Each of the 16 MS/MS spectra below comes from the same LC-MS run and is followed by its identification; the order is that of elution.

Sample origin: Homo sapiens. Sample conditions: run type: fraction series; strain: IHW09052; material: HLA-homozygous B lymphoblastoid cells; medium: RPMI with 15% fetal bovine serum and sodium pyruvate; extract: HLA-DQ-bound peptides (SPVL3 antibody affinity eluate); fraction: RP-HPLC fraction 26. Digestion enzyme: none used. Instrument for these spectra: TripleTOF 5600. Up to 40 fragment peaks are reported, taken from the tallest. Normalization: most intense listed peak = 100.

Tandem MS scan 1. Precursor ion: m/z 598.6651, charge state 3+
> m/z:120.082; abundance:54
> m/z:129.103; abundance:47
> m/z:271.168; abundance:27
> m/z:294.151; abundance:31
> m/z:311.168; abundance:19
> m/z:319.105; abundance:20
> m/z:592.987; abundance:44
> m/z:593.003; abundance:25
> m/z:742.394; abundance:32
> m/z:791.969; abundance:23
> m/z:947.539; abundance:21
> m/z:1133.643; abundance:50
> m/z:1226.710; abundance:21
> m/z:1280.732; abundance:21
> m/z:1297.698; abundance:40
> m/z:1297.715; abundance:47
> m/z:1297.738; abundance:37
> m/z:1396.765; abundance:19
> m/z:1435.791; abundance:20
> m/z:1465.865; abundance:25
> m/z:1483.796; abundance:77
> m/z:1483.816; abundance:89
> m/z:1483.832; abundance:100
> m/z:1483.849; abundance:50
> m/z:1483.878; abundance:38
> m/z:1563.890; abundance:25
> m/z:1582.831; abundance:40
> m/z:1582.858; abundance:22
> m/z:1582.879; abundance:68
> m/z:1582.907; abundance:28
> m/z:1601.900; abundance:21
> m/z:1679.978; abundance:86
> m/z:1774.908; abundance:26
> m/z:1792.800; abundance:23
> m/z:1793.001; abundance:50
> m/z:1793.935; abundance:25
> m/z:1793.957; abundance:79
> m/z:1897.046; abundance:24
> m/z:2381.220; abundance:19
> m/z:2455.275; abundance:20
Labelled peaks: 1297.72: y10 | 1396.77: y11 +V | 1483.82: y12 +S | 742.39: y12++ | 1582.88: y13 +V | 791.97: y13++ | 1679.98: y14 +P | 311.17: b3 +NPV | 947.54: y8-NH3 | 1133.64: y9-NH3 | 1280.73: y10-NH3 | 294.15: b3-NH3 | 592.99: parent-NH3+++ | 1793.96: parent | 120.08: F immonium
Likeliest peptide: NPVSVFWKTVSRRFA (90%)

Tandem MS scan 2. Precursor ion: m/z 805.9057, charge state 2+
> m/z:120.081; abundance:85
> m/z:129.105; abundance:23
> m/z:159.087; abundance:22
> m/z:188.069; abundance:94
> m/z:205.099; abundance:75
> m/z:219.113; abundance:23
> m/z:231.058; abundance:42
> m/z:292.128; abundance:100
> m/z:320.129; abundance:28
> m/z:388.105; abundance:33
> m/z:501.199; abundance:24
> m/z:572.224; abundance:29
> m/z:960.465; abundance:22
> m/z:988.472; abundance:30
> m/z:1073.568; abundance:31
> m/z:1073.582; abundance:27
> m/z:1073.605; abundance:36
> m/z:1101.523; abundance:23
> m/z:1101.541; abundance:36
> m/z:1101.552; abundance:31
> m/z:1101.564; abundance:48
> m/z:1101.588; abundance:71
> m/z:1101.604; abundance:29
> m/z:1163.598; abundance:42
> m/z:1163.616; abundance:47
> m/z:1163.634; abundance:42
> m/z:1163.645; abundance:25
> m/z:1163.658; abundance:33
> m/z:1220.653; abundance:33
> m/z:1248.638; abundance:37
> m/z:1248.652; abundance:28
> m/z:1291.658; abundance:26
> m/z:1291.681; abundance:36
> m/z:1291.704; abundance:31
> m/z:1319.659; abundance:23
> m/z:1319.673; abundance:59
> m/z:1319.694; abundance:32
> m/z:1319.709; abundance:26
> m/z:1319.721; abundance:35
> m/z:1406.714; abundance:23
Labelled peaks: 205.10: y1 +W | 292.13: y2 +S | 1163.62: y10 | 1291.68: y11 +Q | 320.13: b3 +DGF | 988.47: b9 | 1101.56: b10 +I | 1248.64: b11 +F | 1319.67: b12 +A | 1406.71: b13 +S | 1073.57: a10 | 1220.65: a11 | 120.08: F immonium
Likeliest peptide: DGFQPSRSIIFASW (99%)

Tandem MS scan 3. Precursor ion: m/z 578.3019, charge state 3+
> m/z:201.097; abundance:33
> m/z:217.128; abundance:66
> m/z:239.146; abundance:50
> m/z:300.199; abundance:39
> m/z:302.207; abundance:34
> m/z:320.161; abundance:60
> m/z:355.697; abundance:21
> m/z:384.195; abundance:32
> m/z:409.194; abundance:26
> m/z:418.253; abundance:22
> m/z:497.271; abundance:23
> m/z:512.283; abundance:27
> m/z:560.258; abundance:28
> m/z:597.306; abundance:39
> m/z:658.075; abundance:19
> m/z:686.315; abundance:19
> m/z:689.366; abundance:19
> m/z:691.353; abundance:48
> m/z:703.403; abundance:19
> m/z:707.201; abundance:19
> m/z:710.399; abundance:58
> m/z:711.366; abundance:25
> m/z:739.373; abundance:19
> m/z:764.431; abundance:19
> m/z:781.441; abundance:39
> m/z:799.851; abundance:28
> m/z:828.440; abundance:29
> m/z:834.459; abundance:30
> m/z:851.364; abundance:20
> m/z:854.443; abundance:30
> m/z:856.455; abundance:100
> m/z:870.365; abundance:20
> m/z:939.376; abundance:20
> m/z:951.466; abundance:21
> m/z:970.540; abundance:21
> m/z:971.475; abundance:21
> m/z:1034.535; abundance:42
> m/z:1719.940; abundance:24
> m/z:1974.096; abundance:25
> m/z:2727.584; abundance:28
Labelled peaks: 320.16: y3 +PFG | 764.43: y7 | 512.28: y16+++ | 384.20: b4 | 597.31: b7 +AAA | 710.40: b8 +I | 781.44: b9 +A | 951.47: b11-H2O
Likeliest peptide: TPGQAAAIASTTIMVPFG (90%)

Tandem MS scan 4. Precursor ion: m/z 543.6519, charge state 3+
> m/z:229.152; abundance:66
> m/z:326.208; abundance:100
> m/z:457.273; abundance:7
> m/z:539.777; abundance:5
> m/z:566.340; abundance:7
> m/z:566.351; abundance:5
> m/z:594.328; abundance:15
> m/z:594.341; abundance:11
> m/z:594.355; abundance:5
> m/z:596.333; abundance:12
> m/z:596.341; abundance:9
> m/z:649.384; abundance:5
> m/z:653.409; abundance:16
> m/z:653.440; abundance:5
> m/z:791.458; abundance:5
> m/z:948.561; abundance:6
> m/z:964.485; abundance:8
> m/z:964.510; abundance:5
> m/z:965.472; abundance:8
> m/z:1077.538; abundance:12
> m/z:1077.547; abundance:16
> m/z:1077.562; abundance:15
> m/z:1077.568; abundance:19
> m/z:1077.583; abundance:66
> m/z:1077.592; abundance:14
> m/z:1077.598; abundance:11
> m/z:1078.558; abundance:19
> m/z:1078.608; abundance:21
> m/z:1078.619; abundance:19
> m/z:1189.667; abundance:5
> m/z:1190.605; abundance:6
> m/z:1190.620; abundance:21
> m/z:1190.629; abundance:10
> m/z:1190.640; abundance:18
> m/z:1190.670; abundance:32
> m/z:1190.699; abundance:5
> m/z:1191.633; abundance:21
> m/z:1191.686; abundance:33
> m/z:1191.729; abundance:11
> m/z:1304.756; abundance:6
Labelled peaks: 229.15: y2 +PL | 326.21: y3 +P | 457.27: b4 | 594.34: b5 +H | 948.56: b9 | 1077.57: b10 +E | 1190.67: b11 +I | 566.35: a5 | 1191.69: b11 M+1
Likeliest peptide: LPVFHPVTGEIIPPL (99%)

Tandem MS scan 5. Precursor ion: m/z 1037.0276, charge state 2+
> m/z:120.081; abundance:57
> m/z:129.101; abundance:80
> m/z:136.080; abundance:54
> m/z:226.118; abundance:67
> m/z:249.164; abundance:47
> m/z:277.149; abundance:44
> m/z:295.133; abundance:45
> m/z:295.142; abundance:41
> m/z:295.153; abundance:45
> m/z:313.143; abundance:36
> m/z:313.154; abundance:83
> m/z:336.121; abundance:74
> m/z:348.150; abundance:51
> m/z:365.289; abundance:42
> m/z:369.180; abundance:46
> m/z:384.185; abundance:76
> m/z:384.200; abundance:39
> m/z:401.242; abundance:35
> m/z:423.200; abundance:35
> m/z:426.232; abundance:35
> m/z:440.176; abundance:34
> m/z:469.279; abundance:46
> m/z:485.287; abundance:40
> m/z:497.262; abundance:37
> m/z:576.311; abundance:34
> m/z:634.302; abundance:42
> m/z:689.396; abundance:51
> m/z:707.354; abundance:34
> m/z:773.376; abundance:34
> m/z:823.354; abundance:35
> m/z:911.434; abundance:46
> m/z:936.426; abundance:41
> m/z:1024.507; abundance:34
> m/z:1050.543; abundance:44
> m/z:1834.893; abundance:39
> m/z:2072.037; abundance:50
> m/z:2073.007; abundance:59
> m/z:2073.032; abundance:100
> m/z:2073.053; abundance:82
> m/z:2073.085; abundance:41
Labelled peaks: 336.12: y3 +MGE | 634.30: y6 +KGI | 911.43: y8 +YN | 1024.51: y9 +L | 426.23: b4 | 497.26: b5 +A | 773.38: b7 +FE | 936.43: b8 +Y | 469.28: a5 | 2073.03: parent | 295.14: PSQ-H2O internal | 313.14: PSQ internal | 348.15: AFE internal | 384.19: PSQA internal | 440.18: FEY internal | 120.08: F immonium
Likeliest peptide: LPSQAFEYILYNKGIMGE (90%)

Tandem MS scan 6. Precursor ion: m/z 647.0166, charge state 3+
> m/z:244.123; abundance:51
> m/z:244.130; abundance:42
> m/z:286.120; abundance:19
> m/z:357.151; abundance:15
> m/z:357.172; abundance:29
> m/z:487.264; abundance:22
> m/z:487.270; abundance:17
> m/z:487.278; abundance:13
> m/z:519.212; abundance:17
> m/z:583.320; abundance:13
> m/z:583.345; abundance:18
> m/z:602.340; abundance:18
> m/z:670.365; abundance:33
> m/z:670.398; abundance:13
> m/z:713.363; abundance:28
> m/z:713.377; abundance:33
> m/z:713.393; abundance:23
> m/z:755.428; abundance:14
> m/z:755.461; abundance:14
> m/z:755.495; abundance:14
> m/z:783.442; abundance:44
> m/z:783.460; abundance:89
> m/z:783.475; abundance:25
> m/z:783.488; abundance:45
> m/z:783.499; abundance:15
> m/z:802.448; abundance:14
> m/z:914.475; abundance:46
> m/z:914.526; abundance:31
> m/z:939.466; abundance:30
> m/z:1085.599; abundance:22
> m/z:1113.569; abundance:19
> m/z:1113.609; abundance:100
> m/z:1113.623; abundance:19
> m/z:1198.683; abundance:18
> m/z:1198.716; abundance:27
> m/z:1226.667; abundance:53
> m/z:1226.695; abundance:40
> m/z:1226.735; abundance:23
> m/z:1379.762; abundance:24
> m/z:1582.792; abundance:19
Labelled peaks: 244.13: y2 +PQ | 713.36: y7 | 670.37: b6 | 783.46: b7 +L | 914.48: b8 +M | 1113.61: b10 +QA | 1226.67: b11 +L | 1582.79: b15 | 755.46: a7 | 1085.60: a10 | 1198.68: a11 | 286.12: PMG internal | 583.32: PLLMQ internal
Likeliest peptide: RMATPLLMQALPMGALPQ (90%)

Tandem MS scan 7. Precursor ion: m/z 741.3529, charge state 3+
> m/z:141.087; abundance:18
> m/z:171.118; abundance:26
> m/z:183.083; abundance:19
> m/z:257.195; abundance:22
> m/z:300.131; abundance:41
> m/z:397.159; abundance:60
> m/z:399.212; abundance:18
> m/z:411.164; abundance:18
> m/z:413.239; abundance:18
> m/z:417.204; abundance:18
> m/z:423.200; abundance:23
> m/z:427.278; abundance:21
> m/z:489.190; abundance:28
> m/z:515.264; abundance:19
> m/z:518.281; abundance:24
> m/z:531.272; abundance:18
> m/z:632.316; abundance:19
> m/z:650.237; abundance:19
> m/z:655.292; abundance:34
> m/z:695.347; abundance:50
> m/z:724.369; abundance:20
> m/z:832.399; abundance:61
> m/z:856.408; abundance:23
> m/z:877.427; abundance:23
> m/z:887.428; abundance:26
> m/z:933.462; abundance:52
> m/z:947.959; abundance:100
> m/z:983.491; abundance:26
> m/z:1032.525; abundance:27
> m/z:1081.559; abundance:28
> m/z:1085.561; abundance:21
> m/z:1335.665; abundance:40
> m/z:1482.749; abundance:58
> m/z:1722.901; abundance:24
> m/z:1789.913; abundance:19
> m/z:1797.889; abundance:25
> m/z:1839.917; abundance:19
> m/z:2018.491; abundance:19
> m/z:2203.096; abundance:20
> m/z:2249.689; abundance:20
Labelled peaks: 695.35: y5 | 832.40: y6 +H | 933.46: y7 +T | 1032.53: y8 +V | 1335.67: y11 +SCI | 1482.75: y12 +F | 1797.89: y15 +SDI | 947.96: y16++ +P | 632.32: y16+++ | 887.43: b8 | 171.12: a2
Likeliest peptide: TPEPSDIFSCIVTHEIDRY (90%)

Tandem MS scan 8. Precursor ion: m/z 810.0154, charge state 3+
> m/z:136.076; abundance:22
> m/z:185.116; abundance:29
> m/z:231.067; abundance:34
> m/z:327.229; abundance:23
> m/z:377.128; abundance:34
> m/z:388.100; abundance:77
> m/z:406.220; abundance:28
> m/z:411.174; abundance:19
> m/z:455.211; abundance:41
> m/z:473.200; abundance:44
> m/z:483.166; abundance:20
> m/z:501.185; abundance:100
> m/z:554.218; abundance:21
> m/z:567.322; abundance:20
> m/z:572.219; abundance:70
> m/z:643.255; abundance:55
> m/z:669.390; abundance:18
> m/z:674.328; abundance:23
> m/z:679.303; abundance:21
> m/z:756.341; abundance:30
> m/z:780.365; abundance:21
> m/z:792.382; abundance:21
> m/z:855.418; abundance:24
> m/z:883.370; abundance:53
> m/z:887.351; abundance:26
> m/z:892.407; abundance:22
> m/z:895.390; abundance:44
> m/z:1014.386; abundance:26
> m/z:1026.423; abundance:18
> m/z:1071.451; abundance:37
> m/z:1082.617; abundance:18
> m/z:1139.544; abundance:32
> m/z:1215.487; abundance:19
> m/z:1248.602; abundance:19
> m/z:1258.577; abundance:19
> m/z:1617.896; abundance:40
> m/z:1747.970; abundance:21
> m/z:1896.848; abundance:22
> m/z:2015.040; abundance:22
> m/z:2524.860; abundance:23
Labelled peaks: 377.13: y4 | 780.37: y8 | 883.37: y9 +C | 1014.39: y10 +M | 1071.45: y11 +G | 1215.49: y13 +GS | 388.10: b3 +(+42.01)-DDD | 1026.42: b20++ | 231.07: y2-H2O
Likeliest peptide: (+42.01)-DDDTAVLVIDNGSGMCKAGFAGDD (90%)

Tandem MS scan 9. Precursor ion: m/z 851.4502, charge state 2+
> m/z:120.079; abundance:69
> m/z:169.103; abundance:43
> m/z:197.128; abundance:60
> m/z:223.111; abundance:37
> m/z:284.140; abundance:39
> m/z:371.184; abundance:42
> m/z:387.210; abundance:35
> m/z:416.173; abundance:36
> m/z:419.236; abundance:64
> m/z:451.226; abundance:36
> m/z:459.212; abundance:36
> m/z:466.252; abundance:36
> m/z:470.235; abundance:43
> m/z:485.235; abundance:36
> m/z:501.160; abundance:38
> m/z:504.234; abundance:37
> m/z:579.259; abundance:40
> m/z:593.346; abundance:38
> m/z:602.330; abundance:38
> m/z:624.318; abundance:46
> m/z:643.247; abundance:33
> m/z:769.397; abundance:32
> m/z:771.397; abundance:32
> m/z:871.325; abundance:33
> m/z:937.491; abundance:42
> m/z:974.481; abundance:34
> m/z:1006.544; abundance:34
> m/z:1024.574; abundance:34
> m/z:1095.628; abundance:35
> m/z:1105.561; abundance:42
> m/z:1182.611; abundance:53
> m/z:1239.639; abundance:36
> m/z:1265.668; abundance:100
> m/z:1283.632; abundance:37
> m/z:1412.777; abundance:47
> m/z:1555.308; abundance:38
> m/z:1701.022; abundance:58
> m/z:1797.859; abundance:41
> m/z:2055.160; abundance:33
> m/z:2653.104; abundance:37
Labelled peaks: 223.11: y2 +FG | 419.24: y4 +PV | 197.13: b2 +VP | 593.35: b5 +IPW | 937.49: b9 | 1024.57: b10 +S | 1182.61: b12 +AS | 1283.63: b13 +T | 1006.54: b10-H2O | 1265.67: b13-H2O | 470.24: PWVS internal | 120.08: F immonium
Likeliest peptide: VPIPWVSGTSASTPVFG (90%)

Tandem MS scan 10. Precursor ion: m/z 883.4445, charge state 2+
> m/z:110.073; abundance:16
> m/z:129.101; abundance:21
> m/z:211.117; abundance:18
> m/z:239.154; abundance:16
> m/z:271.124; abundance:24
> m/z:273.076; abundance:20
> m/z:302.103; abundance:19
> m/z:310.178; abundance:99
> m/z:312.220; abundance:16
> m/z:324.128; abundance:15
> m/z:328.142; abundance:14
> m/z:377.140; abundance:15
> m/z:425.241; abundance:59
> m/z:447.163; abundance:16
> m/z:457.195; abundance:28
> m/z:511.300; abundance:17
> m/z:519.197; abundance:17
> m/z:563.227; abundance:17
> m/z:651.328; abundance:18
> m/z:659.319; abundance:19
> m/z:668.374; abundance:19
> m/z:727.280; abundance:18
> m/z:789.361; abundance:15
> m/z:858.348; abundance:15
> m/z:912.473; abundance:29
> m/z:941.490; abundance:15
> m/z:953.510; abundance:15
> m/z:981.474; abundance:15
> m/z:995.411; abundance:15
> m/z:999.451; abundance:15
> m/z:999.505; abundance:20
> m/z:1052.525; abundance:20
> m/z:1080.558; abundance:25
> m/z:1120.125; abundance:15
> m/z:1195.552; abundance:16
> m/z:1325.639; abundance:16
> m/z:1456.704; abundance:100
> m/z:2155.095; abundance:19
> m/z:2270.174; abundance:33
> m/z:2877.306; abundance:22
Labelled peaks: 310.18: y3 +PPP | 377.14: b4 | 563.23: b5 +W | 999.45: b9 | 1195.55: b11 +VP | 1456.70: b13 +NF | 651.33: y6-NH3 | 981.47: b9-H2O | 1080.56: b10-H2O | 110.07: H immonium
Likeliest peptide: DGGFWLVHSVPNFPPP (90%)

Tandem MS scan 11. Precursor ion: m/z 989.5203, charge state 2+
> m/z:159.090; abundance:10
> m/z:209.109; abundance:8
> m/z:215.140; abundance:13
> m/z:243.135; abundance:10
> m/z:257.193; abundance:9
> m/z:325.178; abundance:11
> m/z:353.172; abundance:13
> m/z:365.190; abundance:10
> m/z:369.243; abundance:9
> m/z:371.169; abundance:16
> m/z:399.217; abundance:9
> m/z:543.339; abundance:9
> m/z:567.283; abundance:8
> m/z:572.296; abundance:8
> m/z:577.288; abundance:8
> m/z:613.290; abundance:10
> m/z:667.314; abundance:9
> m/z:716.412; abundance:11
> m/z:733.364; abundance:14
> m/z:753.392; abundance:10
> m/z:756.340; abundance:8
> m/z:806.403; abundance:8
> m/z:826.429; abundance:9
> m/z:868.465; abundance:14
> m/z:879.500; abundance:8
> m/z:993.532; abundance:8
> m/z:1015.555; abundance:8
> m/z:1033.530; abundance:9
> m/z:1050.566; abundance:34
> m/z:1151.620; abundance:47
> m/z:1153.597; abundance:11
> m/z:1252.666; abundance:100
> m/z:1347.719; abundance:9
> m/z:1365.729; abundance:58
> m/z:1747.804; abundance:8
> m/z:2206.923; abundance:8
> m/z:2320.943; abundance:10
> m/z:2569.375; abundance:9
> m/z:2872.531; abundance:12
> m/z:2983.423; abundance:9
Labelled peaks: 716.41: y6 | 879.50: y7 +Y | 993.53: y8 +N | 1050.57: y9 +G | 1151.62: y10 +T | 1252.67: y11 +T | 1365.73: y12 +L | 868.47: y15++ +PSW | 243.14: b2 +EL | 613.29: b5 +PSW | 1747.80: b15 | 1033.53: y9-NH3 | 567.28: y10-H2O++ | 1347.72: y12-H2O | 215.14: a2 | 371.17: PSW internal | 159.09: W immonium
Likeliest peptide: ELPSWLTTGNYRIESVL (99%)

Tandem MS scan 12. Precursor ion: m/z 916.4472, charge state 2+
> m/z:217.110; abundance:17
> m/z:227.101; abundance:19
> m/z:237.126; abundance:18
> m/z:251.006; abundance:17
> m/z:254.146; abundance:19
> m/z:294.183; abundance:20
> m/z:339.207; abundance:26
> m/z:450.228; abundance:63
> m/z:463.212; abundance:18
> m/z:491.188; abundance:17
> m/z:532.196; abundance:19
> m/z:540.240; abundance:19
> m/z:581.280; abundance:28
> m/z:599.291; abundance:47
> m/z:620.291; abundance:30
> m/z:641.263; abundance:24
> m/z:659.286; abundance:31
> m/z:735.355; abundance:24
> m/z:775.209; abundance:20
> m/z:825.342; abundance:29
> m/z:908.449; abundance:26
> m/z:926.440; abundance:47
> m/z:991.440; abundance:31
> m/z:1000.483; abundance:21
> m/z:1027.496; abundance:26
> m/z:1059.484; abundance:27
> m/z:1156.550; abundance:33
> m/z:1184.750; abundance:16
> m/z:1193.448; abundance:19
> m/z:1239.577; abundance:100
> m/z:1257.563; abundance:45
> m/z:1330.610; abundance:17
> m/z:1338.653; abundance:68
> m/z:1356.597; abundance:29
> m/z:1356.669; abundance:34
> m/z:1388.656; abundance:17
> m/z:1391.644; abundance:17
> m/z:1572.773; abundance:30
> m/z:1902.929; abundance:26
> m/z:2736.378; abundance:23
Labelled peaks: 227.10: b2 +EP | 599.29: b5 +IQM | 926.44: b8 +PET | 1027.50: b9 +T | 1156.55: b10 +E | 1257.56: b11 +T | 1356.67: b12 +V | 1572.77: b14 +LC | 450.23: b4-H2O | 581.28: b5-H2O | 908.45: b8-H2O | 1239.58: b11-H2O | 1338.65: b12-H2O | 339.21: PIQ internal
Likeliest peptide: EPIQMPETTETVLCALG (99%)

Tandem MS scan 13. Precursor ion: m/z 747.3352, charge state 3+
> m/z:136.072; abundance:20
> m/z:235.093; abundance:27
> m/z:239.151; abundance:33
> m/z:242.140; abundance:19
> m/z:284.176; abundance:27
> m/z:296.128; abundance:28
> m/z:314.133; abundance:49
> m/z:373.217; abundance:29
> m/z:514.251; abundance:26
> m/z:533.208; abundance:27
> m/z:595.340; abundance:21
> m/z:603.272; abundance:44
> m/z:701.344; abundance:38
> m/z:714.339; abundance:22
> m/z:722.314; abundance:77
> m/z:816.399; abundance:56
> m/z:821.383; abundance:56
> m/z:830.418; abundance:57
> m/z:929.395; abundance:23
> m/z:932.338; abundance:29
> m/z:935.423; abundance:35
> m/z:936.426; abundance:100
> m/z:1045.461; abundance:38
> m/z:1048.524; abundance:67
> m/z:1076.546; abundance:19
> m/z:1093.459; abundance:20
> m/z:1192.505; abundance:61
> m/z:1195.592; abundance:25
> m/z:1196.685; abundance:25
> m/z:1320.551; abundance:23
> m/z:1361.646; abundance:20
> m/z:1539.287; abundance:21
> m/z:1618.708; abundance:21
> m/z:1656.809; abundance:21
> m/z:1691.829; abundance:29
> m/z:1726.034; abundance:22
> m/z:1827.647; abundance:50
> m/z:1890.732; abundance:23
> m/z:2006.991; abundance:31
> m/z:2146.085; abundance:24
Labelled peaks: 235.09: y2 +DT | 722.31: y6 | 821.38: y7 +V | 935.42: y8 +N | 1048.52: y9 +I | 1195.59: y10 +F | 932.34: b9 | 1045.46: b10 +L | 1192.51: b11 +F | 1691.83: y15-NH3 | 296.13: PDT-H2O internal | 314.13: PDT internal | 514.25: PDTSL internal
Likeliest peptide: VDDSDPDTSLFINVCRDIDT (90%)

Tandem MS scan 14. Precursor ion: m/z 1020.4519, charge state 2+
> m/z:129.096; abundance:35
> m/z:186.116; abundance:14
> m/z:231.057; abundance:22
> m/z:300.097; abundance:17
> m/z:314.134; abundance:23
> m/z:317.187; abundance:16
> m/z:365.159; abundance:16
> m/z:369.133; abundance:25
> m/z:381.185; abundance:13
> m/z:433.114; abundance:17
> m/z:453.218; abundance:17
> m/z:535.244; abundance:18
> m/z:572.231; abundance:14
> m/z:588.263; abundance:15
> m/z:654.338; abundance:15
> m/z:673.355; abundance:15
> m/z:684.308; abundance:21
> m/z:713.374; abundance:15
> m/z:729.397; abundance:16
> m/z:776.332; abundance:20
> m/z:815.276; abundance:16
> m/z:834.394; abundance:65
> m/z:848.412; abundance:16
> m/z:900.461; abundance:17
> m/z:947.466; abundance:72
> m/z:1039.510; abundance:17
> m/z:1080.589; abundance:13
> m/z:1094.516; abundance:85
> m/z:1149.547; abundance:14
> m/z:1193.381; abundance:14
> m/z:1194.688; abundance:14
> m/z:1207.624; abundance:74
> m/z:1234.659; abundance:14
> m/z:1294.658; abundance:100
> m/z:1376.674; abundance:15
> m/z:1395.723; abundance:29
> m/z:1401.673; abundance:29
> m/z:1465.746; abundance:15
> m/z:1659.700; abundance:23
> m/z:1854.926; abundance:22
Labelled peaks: 834.39: y7 | 947.47: y8 +I | 1094.52: y9 +F | 1207.62: y10 +L | 1294.66: y11 +S | 1395.72: y12 +T | 231.06: b2 +DD | 433.11: b4 +SD | 815.28: b8-H2O | 1401.67: b13-H2O | 314.13: PDT internal
Likeliest peptide: DDSDPDTSLFINVCRDID (90%)

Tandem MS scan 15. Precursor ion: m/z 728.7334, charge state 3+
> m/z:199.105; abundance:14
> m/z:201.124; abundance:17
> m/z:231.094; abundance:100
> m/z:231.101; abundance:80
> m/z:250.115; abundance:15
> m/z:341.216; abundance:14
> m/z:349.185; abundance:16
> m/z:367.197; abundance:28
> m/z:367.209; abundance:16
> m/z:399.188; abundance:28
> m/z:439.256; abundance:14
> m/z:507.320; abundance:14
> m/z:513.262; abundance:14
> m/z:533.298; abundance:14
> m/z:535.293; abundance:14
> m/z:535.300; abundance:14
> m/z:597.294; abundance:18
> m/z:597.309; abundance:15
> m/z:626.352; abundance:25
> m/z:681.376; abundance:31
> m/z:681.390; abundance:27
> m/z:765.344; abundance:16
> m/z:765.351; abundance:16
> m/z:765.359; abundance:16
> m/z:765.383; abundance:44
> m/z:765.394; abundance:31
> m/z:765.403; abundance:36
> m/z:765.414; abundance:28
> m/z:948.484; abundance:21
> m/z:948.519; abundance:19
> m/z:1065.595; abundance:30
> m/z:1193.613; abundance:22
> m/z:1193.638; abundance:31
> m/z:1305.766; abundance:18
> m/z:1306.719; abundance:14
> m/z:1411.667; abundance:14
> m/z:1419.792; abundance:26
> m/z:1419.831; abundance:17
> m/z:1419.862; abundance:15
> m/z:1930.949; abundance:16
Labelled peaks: 231.10: y2 +PD | 399.19: y4 +PA | 597.29: y6 +PT | 765.38: y8 +PA | 439.26: b4 | 681.38: b6 +EL | 1065.60: b10 | 1193.64: b11 +Q | 1306.72: b12 +L | 1419.79: b13 +L | 948.52: b9-H2O | 341.22: VQL internal | 367.20: PAPT internal | 513.26: PSTVQ internal | 535.29: PAPTPA internal | 626.35: PSTVQL internal
Likeliest peptide: LPLDELPSTVQLLPAPTPAPD (90%)

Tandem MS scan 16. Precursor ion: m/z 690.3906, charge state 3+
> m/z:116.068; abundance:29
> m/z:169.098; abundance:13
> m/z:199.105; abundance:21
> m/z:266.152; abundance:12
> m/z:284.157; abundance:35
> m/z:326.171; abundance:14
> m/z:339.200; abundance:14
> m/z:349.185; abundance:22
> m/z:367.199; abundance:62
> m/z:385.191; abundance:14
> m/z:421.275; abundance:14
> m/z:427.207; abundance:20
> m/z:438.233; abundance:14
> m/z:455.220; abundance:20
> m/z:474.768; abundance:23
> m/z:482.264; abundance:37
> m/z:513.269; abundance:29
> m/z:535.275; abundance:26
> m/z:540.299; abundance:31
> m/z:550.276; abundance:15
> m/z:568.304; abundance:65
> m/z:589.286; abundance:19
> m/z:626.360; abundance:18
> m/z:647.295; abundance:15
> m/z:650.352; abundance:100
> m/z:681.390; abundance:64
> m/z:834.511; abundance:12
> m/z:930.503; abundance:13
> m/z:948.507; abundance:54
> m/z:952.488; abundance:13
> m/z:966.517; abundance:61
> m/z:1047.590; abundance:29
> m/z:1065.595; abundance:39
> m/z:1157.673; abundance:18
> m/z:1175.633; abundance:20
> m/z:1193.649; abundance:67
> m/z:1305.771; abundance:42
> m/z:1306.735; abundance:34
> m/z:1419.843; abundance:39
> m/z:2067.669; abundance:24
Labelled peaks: 116.07: y1 +P | 284.16: y3 +PA | 482.26: y5 +PT | 650.35: y7 +PA | 568.30: b5 | 681.39: b6 +L | 966.52: b9 +PST | 1065.60: b10 +V | 1193.65: b11 +Q | 1306.74: b12 +L | 1419.84: b13 +L | 169.10: y2-H2O | 266.15: y3-H2O | 367.20: y4-H2O | 535.28: y6-H2O | 550.28: b5-H2O | 948.51: b9-H2O | 1047.59: b10-H2O | 1175.63: b11-H2O | 540.30: a5 | 199.11: PT internal | 326.17: PLD internal | 455.22: PLDE internal | 513.27: PSTVQ internal | 626.36: PSTVQL internal
Likeliest peptide: LPLDELPSTVQLLPAPTPAP (99%)